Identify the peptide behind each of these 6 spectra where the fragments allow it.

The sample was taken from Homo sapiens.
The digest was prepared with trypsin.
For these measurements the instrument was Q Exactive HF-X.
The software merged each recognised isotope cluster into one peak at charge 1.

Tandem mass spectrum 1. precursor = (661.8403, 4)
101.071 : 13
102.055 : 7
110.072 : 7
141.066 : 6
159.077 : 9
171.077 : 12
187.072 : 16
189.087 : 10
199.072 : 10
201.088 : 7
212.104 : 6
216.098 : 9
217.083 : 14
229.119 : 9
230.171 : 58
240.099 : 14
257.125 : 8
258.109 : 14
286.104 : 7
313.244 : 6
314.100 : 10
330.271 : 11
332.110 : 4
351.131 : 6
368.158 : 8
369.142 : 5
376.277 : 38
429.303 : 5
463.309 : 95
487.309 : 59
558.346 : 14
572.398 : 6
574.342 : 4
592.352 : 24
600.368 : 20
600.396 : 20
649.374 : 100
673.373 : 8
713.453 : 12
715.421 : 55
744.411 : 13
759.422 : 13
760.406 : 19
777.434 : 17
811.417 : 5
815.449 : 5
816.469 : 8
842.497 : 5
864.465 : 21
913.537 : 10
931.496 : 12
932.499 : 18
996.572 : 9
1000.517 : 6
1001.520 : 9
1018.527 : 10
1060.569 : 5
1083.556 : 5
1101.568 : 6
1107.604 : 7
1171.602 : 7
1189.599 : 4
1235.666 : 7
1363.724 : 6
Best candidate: ADAEK[TMT6plex]AQEQQQQM[Oxidation]AELHSK[TMT6plex] (99%)
Ions assigned:
101.071 : 13 "Q immonium"
102.055 : 7 "E immonium"
110.072 : 7 "H immonium"
141.066 : 6 "unknown"
159.077 : 9 "a2"
171.077 : 12 "unknown"
187.072 : 16 "b2"
189.087 : 10 "unknown"
199.072 : 10 "unknown"
201.088 : 7 "unknown"
212.104 : 6 "unknown"
216.098 : 9 "unknown"
217.083 : 14 "unknown"
229.119 : 9 "unknown"
230.171 : 58 "intact tag"
240.099 : 14 "b3-H2O"
257.125 : 8 "unknown"
258.109 : 14 "b3"
286.104 : 7 "unknown"
313.244 : 6 "unknown"
314.100 : 10 "unknown"
330.271 : 11 "unknown"
332.110 : 4 "unknown"
351.131 : 6 "unknown"
368.158 : 8 "unknown"
369.142 : 5 "b4-H2O"
376.277 : 38 "y1"
429.303 : 5 "unknown"
463.309 : 95 "y2"
487.309 : 59 "unknown"
558.346 : 14 "internal-AEK[TMT6plex]"
572.398 : 6 "unknown"
574.342 : 4 "unknown"
592.352 : 24 "unknown"
600.368 : 20 "y3"
600.396 : 20 "unknown"
649.374 : 100 "unknown"
673.373 : 8 "internal-DAEK[TMT6plex]"
713.453 : 12 "y4"
715.421 : 55 "unknown"
744.411 : 13 "b5"
759.422 : 13 "unknown"
760.406 : 19 "unknown"
777.434 : 17 "unknown"
811.417 : 5 "unknown"
815.449 : 5 "b6"
816.469 : 8 "unknown"
842.497 : 5 "y5"
864.465 : 21 "unknown"
913.537 : 10 "y6"
931.496 : 12 "unknown"
932.499 : 18 "unknown"
996.572 : 9 "y7-CH4SO"
1000.517 : 6 "unknown"
1001.520 : 9 "unknown"
1018.527 : 10 "unknown"
1060.569 : 5 "y7"
1083.556 : 5 "unknown"
1101.568 : 6 "unknown"
1107.604 : 7 "unknown"
1171.602 : 7 "y8-NH3"
1189.599 : 4 "unknown"
1235.666 : 7 "unknown"
1363.724 : 6 "unknown"

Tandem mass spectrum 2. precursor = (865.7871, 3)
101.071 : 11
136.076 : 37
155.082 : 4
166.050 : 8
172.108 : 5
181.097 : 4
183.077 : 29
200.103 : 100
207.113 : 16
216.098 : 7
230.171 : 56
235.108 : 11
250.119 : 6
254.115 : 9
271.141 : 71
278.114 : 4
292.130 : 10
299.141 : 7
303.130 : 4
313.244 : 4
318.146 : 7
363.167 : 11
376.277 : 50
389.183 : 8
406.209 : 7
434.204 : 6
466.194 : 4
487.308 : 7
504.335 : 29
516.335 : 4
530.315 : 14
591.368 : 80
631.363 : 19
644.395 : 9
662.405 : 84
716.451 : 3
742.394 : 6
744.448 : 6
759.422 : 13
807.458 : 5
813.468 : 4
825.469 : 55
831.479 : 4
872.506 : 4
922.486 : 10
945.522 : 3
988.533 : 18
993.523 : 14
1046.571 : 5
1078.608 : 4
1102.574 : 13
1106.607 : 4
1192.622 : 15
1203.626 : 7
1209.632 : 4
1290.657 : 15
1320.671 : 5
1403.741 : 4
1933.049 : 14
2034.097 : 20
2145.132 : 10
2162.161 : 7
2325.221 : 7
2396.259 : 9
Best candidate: AQAYQTGK[TMT6plex]DISTNYYASQK[TMT6plex] (99%)
Ions assigned:
101.071 : 11 "Q immonium"
136.076 : 37 "Y immonium"
155.082 : 4 "unknown"
166.050 : 8 "unknown"
172.108 : 5 "a2"
181.097 : 4 "unknown"
183.077 : 29 "b2-NH3"
200.103 : 100 "b2"
207.113 : 16 "internal-AY-CO"
216.098 : 7 "internal-TN"
230.171 : 56 "intact tag"
235.108 : 11 "internal-AY"
250.119 : 6 "internal-NY-CO"
254.115 : 9 "b3-NH3"
271.141 : 71 "b3"
278.114 : 4 "internal-NY"
292.130 : 10 "internal-YQ"
299.141 : 7 "unknown"
303.130 : 4 "internal-STN"
313.244 : 4 "unknown"
318.146 : 7 "unknown"
363.167 : 11 "internal-QAY"
376.277 : 50 "y1"
389.183 : 8 "unknown"
406.209 : 7 "a4"
434.204 : 6 "b4"
466.194 : 4 "internal-STNY"
487.308 : 7 "y2-NH3"
504.335 : 29 "y2"
516.335 : 4 "internal-TGK[TMT6plex]"
530.315 : 14 "internal-GK[TMT6plex]D"
591.368 : 80 "y3"
631.363 : 19 "internal-TGK[TMT6plex]D"
644.395 : 9 "y4-H2O"
662.405 : 84 "y4"
716.451 : 3 "unknown"
742.394 : 6 "unknown"
744.448 : 6 "unknown"
759.422 : 13 "unknown"
807.458 : 5 "y5-H2O"
813.468 : 4 "unknown"
825.469 : 55 "y5"
831.479 : 4 "unknown"
872.506 : 4 "unknown"
922.486 : 10 "unknown"
945.522 : 3 "unknown"
988.533 : 18 "y6"
993.523 : 14 "unknown"
1046.571 : 5 "unknown"
1078.608 : 4 "unknown"
1102.574 : 13 "y7"
1106.607 : 4 "unknown"
1192.622 : 15 "b9"
1203.626 : 7 "y8"
1209.632 : 4 "unknown"
1290.657 : 15 "y9"
1320.671 : 5 "unknown"
1403.741 : 4 "y10"
1933.049 : 14 "y13"
2034.097 : 20 "y14"
2145.132 : 10 "y15-NH3"
2162.161 : 7 "y15"
2325.221 : 7 "y16"
2396.259 : 9 "y17"

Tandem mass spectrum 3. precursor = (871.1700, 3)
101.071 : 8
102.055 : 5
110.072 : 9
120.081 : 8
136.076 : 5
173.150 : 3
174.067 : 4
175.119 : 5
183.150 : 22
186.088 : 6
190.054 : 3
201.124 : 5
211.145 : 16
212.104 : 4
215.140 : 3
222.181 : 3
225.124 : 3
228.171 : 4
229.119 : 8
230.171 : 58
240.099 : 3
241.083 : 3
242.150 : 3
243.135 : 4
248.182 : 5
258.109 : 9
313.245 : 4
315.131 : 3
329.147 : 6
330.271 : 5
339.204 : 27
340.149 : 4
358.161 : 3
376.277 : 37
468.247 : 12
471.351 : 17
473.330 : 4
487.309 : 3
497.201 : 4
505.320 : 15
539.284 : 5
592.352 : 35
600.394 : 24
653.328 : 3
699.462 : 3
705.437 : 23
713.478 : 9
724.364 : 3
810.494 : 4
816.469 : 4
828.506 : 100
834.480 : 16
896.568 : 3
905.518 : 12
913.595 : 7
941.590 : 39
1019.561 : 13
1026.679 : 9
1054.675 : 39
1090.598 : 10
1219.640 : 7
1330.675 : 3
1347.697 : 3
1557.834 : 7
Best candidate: K[TMT6plex]LELDILPLQEANAELSEK[TMT6plex] (98%)
Ions assigned:
101.071 : 8 "Q immonium"
102.055 : 5 "E immonium"
110.072 : 9 "unknown"
120.081 : 8 "unknown"
136.076 : 5 "unknown"
173.150 : 3 "unknown"
174.067 : 4 "unknown"
175.119 : 5 "unknown"
183.150 : 22 "internal-LP-CO"
186.088 : 6 "internal-AN"
190.054 : 3 "unknown"
201.124 : 5 "internal-LS"
211.145 : 16 "internal-LP"
212.104 : 4 "unknown"
215.140 : 3 "internal-LE-CO"
222.181 : 3 "unknown"
225.124 : 3 "internal-LE-H2O"
228.171 : 4 "unknown"
229.119 : 8 "internal-LD"
230.171 : 58 "intact tag"
240.099 : 3 "internal-QE-H2O"
241.083 : 3 "unknown"
242.150 : 3 "internal-LQ"
243.135 : 4 "internal-LE"
248.182 : 5 "unknown"
258.109 : 9 "internal-QE"
313.245 : 4 "unknown"
315.131 : 3 "internal-EAN"
329.147 : 6 "internal-QEA"
330.271 : 5 "a1"
339.204 : 27 "internal-PLQ"
340.149 : 4 "internal-ELD-H2O"
358.161 : 3 "internal-ELD"
376.277 : 37 "y1"
468.247 : 12 "internal-PLQE"
471.351 : 17 "b2"
473.330 : 4 "unknown"
487.309 : 3 "y2-H2O"
497.201 : 4 "unknown"
505.320 : 15 "y2"
539.284 : 5 "internal-PLQEA"
592.352 : 35 "y3"
600.394 : 24 "b3"
653.328 : 3 "internal-PLQEAN"
699.462 : 3 "unknown"
705.437 : 23 "y4"
713.478 : 9 "b4"
724.364 : 3 "unknown"
810.494 : 4 "b5-H2O"
816.469 : 4 "y5-H2O"
828.506 : 100 "b5"
834.480 : 16 "y5"
896.568 : 3 "unknown"
905.518 : 12 "y6"
913.595 : 7 "a6"
941.590 : 39 "b6"
1019.561 : 13 "y7"
1026.679 : 9 "a7"
1054.675 : 39 "b7"
1090.598 : 10 "y8"
1219.640 : 7 "y9"
1330.675 : 3 "y10-NH3"
1347.697 : 3 "y10"
1557.834 : 7 "y12"

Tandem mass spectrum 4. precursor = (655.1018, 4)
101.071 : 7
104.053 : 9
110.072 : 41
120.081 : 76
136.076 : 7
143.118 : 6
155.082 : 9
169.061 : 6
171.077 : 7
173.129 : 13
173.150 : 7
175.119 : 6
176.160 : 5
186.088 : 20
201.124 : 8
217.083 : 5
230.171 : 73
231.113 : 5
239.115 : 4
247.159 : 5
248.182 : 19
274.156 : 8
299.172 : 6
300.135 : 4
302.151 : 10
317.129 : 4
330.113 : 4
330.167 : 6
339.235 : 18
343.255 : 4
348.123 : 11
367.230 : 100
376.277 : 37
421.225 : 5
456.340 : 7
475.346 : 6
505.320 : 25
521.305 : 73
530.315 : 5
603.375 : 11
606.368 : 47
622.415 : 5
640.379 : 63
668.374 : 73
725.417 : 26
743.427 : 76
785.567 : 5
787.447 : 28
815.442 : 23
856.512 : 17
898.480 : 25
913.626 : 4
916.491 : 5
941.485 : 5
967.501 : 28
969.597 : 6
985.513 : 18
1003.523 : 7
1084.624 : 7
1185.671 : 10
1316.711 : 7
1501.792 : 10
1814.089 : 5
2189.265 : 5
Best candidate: [TMT6plex]-HPGFFTSIGQMTDLIHTEK[TMT6plex] (99%)
Ions assigned:
101.071 : 7 "Q immonium"
104.053 : 9 "M immonium"
110.072 : 41 "H immonium"
120.081 : 76 "F immonium"
136.076 : 7 "unknown"
143.118 : 6 "unknown"
155.082 : 9 "internal-PG"
169.061 : 6 "unknown"
171.077 : 7 "unknown"
173.129 : 13 "internal-SI-CO"
173.150 : 7 "unknown"
175.119 : 6 "unknown"
176.160 : 5 "unknown"
186.088 : 20 "internal-GQ"
201.124 : 8 "internal-SI"
217.083 : 5 "internal-TD"
230.171 : 73 "intact tag"
231.113 : 5 "unknown"
239.115 : 4 "internal-HT"
247.159 : 5 "unknown"
248.182 : 19 "unknown"
274.156 : 8 "unknown"
299.172 : 6 "internal-IGQ"
300.135 : 4 "unknown"
302.151 : 10 "internal-PGF"
317.129 : 4 "internal-GQM"
330.113 : 4 "internal-MTD-H2O"
330.167 : 6 "internal-TDL"
339.235 : 18 "a1"
343.255 : 4 "unknown"
348.123 : 11 "internal-MTD"
367.230 : 100 "b1"
376.277 : 37 "y1"
421.225 : 5 "unknown"
456.340 : 7 "unknown"
475.346 : 6 "unknown"
505.320 : 25 "y2"
521.305 : 73 "b3"
530.315 : 5 "unknown"
603.375 : 11 "unknown"
606.368 : 47 "y3"
622.415 : 5 "unknown"
640.379 : 63 "a4"
668.374 : 73 "b4"
725.417 : 26 "y4-H2O"
743.427 : 76 "y4"
785.567 : 5 "unknown"
787.447 : 28 "a5"
815.442 : 23 "b5"
856.512 : 17 "y5"
898.480 : 25 "b6-H2O"
913.626 : 4 "unknown"
916.491 : 5 "b6"
941.485 : 5 "unknown"
967.501 : 28 "unknown"
969.597 : 6 "y6"
985.513 : 18 "b7-H2O"
1003.523 : 7 "b7"
1084.624 : 7 "y7"
1185.671 : 10 "y8"
1316.711 : 7 "y9"
1501.792 : 10 "y11"
1814.089 : 5 "unknown"
2189.265 : 5 "unknown"

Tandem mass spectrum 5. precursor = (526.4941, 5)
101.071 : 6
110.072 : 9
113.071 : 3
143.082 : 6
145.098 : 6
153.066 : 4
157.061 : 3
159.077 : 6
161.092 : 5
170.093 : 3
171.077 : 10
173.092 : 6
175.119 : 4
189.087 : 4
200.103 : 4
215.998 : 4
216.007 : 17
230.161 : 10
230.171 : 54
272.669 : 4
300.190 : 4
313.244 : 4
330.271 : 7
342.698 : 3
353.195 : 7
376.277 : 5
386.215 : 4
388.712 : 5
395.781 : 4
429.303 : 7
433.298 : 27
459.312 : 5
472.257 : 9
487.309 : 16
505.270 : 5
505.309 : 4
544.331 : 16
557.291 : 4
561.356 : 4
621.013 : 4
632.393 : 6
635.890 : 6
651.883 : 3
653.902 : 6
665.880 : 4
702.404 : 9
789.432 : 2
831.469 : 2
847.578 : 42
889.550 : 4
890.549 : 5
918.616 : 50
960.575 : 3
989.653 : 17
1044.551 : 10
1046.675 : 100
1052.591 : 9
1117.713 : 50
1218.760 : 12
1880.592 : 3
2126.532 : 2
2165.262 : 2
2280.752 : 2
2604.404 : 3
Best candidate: K[TMT6plex]EGTGSTATSSSSTAGAAGK[TMT6plex]GK[TMT6plex] (50%); alternatively [TMT6plex]-KEGTGSTATSSSSTAGAAGK[TMT6plex]GK[TMT6plex] (45%)
Too few site-determining ions to place the modification firmly.
Ions assigned for the leading candidate:
101.071 : 6 "unknown"
110.072 : 9 "unknown"
113.071 : 3 "unknown"
143.082 : 6 "internal-AA"
145.098 : 6 "internal-TA-CO"
153.066 : 4 "unknown"
157.061 : 3 "unknown"
159.077 : 6 "internal-GT"
161.092 : 5 "internal-ST-CO"
170.093 : 3 "unknown"
171.077 : 10 "internal-ST-H2O"
173.092 : 6 "internal-TA"
175.119 : 4 "unknown"
189.087 : 4 "internal-ST"
200.103 : 4 "internal-AGA"
215.998 : 4 "unknown"
216.007 : 17 "unknown"
230.161 : 10 "unknown"
230.171 : 54 "intact tag"
272.669 : 4 "b3^2+"
300.190 : 4 "unknown"
313.244 : 4 "unknown"
330.271 : 7 "a1"
342.698 : 3 "b5-H2O^2+"
353.195 : 7 "unknown"
376.277 : 5 "y1"
386.215 : 4 "b6-H2O^2+"
388.712 : 5 "unknown"
395.781 : 4 "y3^2+"
429.303 : 7 "unknown"
433.298 : 27 "y2"
459.312 : 5 "a2"
472.257 : 9 "b8-H2O^2+"
487.309 : 16 "b2"
505.270 : 5 "unknown"
505.309 : 4 "unknown"
544.331 : 16 "b3"
557.291 : 4 "unknown"
561.356 : 4 "unknown"
621.013 : 4 "unknown"
632.393 : 6 "unknown"
635.890 : 6 "unknown"
651.883 : 3 "unknown"
653.902 : 6 "unknown"
665.880 : 4 "unknown"
702.404 : 9 "b5"
789.432 : 2 "b6"
831.469 : 2 "unknown"
847.578 : 42 "y4"
889.550 : 4 "unknown"
890.549 : 5 "unknown"
918.616 : 50 "y5"
960.575 : 3 "unknown"
989.653 : 17 "y6"
1044.551 : 10 "b9-H2O"
1046.675 : 100 "y7"
1052.591 : 9 "unknown"
1117.713 : 50 "y8"
1218.760 : 12 "y9"
1880.592 : 3 "unknown"
2126.532 : 2 "unknown"
2165.262 : 2 "unknown"
2280.752 : 2 "unknown"
2604.404 : 3 "unknown"

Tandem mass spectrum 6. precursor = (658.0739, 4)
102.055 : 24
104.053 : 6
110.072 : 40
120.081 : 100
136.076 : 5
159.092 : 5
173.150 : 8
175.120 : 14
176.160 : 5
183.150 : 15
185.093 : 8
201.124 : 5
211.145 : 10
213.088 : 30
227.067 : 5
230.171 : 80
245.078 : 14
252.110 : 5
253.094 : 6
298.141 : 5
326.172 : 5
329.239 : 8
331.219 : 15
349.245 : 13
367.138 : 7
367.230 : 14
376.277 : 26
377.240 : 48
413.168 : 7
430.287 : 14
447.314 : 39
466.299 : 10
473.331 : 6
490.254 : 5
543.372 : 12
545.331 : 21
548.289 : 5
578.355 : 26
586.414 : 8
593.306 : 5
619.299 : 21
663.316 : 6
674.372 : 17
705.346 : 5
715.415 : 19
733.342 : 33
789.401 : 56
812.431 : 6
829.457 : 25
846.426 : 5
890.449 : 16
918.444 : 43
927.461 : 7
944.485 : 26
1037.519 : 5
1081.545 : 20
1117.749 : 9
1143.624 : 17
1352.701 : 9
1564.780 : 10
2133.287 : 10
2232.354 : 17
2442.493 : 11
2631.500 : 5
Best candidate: [TMT6plex]-FPAEDEFPDLSAHN[Deamidated]NHMAK[TMT6plex] (98%)
Ions assigned:
102.055 : 24 "E immonium"
104.053 : 6 "M immonium"
110.072 : 40 "H immonium"
120.081 : 100 "F immonium"
136.076 : 5 "unknown"
159.092 : 5 "unknown"
173.150 : 8 "unknown"
175.120 : 14 "unknown"
176.160 : 5 "unknown"
183.150 : 15 "unknown"
185.093 : 8 "internal-PD-CO"
201.124 : 5 "internal-LS"
211.145 : 10 "unknown"
213.088 : 30 "internal-PD"
227.067 : 5 "internal-ED-H2O"
230.171 : 80 "intact tag"
245.078 : 14 "internal-ED"
252.110 : 5 "internal-NH"
253.094 : 6 "internal-HN[Deamidated]"
298.141 : 5 "internal-PAE"
326.172 : 5 "internal-PDL"
329.239 : 8 "unknown"
331.219 : 15 "unknown"
349.245 : 13 "a1"
367.138 : 7 "internal-HN[Deamidated]N"
367.230 : 14 "unknown"
376.277 : 26 "y1"
377.240 : 48 "b1"
413.168 : 7 "internal-PAED"
430.287 : 14 "y2-NH3"
447.314 : 39 "y2"
466.299 : 10 "unknown"
473.331 : 6 "unknown"
490.254 : 5 "unknown"
543.372 : 12 "unknown"
545.331 : 21 "b3"
548.289 : 5 "unknown"
578.355 : 26 "y3"
586.414 : 8 "unknown"
593.306 : 5 "unknown"
619.299 : 21 "unknown"
663.316 : 6 "unknown"
674.372 : 17 "b4"
705.346 : 5 "unknown"
715.415 : 19 "y4"
733.342 : 33 "unknown"
789.401 : 56 "b5"
812.431 : 6 "y5-NH3"
829.457 : 25 "y5"
846.426 : 5 "unknown"
890.449 : 16 "a6"
918.444 : 43 "b6"
927.461 : 7 "y6-NH3"
944.485 : 26 "y6"
1037.519 : 5 "unknown"
1081.545 : 20 "y7"
1117.749 : 9 "unknown"
1143.624 : 17 "unknown"
1352.701 : 9 "y10"
1564.780 : 10 "y12"
2133.287 : 10 "unknown"
2232.354 : 17 "unknown"
2442.493 : 11 "unknown"
2631.500 : 5 "unknown"